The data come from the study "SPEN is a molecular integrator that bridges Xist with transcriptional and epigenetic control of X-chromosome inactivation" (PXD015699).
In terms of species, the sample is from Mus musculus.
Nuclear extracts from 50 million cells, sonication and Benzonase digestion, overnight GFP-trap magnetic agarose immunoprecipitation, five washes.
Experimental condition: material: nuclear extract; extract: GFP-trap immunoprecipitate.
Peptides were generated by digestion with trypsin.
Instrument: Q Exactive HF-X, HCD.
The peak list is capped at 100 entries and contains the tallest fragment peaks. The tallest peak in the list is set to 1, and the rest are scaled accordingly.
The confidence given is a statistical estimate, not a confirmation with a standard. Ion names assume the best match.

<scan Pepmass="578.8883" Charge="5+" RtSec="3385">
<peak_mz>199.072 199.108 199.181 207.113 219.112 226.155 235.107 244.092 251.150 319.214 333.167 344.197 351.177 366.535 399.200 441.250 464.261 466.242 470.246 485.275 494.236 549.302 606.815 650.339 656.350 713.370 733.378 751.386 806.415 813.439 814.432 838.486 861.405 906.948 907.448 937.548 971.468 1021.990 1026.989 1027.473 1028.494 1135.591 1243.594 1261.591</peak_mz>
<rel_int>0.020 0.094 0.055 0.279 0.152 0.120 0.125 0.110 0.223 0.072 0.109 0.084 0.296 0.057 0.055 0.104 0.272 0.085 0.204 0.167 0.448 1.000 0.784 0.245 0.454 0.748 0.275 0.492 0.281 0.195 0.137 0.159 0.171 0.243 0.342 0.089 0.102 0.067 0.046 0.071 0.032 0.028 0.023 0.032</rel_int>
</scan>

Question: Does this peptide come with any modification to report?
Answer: No modifications to list.

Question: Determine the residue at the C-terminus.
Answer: R (arginine).

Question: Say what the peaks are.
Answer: 207.113: y(3)++, 470.246: y(4), 813.439: y(7), 485.275: y(8)++, 549.302: y(9)++, 366.535: y(9)+++, 606.815: y(10)++, 656.350: y(11)++, 713.370: y(12)++, 806.415: y(13)++, 906.948: y(16)++, 971.468: y(17)++, 1021.990: y(18)++, 351.177: b(3), 464.261: b(4), 650.339: b(5), 751.386: b(6), 333.167: b(3)-H2O, 733.378: b(6)-H2O, 466.242: b(8)-H2O++, 1261.591: b(12)-H2O, 199.108: internal-TP, 244.092: internal-DQ, 251.150: internal-HL, 344.197: internal-PFV, 907.448: y(16)++ M+1

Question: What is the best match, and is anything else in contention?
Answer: NVHLWTPTEGGSWNVDQRPFVGHTR (high)

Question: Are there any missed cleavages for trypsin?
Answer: Missed cleavages: none.

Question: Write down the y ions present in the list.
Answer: y3, y4, y7, y8, y9, y10, y11, y12, y13, y16, y17 and y18.

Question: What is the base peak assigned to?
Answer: m/z 549.302 is due to y(9)++, that is, the last 9 residues (QRPFVGHTR), charge 2+.